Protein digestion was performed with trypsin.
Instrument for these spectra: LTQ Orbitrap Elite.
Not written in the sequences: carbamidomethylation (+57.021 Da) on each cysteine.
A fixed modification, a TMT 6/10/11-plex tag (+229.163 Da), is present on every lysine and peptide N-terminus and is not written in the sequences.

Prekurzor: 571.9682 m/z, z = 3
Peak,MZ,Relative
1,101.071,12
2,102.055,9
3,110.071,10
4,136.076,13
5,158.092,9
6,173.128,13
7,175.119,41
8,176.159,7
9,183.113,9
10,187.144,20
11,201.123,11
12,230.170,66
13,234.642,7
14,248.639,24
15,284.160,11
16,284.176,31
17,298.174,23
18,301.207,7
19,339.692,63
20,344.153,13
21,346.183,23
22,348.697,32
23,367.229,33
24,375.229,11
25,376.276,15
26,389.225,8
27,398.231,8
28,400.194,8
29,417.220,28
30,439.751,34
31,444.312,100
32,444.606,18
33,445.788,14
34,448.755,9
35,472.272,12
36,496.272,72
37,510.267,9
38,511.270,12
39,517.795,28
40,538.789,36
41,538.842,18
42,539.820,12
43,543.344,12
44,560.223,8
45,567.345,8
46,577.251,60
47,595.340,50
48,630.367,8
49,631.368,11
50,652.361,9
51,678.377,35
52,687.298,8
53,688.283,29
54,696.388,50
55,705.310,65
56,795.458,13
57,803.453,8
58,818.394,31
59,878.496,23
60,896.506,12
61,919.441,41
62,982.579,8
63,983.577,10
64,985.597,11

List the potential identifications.
HEVTVTLQCAGNR (0.99)

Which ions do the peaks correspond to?
| m/z | ion |
|---|---|
| 101.071 | Imm-Q |
| 102.055 | Imm-E |
| 110.071 | Imm-H |
| 158.092 | y1-17 |
| 173.128 | int VT-28 |
| 175.119 | y1 |
| 183.113 | int VT-18 |
| 201.123 | int VT |
| 230.170 | cleaved tag |
| 248.639 | b2^2+ |
| 298.174 | b3^2+ |
| 339.692 | b4-18^2+ |
| 346.183 | y3 |
| 348.697 | b4^2+ |
| 367.229 | b1 |
| 389.225 | b5-18^2+ |
| 398.231 | b5^2+ |
| 400.194 | y4-17 |
| 417.220 | y4 |
| 439.751 | b6-18^2+ |
| 448.755 | b6^2+ |
| 496.272 | b2 |
| 560.223 | y5-17 |
| 567.345 | a3 |
| 577.251 | y5 |
| 595.340 | b3 |
| 678.377 | b4-18 |
| 688.283 | y6-17 |
| 696.388 | b4 |
| 705.310 | y6 |
| 795.458 | b5 |
| 818.394 | y7 |
| 878.496 | b6-18 |
| 896.506 | b6 |
| 919.441 | y8 |

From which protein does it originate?
Sulfite oxidase, mitochondrial (Suox, Q07116), residues 257 to 269.

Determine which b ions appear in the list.
b1, b2, b3, b4, b5 and b6.

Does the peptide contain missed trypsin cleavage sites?
None were missed.

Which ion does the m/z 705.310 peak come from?
At m/z 705.310: y6, corresponding to the last 6 residues (QCAGNR), charge 1+.